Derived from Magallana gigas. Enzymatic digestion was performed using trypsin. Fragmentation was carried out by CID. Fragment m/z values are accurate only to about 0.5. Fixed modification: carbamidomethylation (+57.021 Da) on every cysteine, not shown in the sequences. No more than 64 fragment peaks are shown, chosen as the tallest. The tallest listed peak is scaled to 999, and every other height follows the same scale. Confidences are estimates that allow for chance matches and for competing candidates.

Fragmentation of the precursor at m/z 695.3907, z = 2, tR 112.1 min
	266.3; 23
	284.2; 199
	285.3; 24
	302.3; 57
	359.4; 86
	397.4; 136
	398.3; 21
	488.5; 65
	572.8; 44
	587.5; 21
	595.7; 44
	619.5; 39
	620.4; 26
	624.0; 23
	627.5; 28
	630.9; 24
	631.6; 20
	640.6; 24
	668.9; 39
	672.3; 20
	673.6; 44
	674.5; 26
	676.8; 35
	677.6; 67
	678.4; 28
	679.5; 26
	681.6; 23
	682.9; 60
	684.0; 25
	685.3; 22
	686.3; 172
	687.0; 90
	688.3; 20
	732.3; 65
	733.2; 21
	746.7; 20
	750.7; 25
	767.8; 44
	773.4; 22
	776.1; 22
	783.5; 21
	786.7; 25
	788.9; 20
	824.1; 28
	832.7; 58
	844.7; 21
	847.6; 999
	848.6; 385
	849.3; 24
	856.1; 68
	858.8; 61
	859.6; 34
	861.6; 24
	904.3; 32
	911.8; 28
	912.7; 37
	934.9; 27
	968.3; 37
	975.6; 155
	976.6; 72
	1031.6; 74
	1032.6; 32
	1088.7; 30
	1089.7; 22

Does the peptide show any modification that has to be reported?
Yes - acetylation on the N-terminus.

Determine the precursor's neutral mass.
1388.767 Da, from (m/z − 1.00728) × 2.

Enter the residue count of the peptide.
12 residues in total.

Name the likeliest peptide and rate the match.
(+42.01)-SATLKPYLDAIR (confidence 99%)

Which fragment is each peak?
{"y3": 359.4, "y5": 587.5, "y7": 847.6, "y8": 975.6, "y9": 1088.7, "b3": 302.3, "b9": 1031.6, "b3-H2O": 284.2, "b4-H2O": 397.4, "prec-H2O^2+": 686.3, "y7 13C": 848.6, "y8 13C": 976.6, "b9 13C": 1032.6, "y9 13C": 1089.7}

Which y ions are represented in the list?
y3, y5, y7, y8 and y9.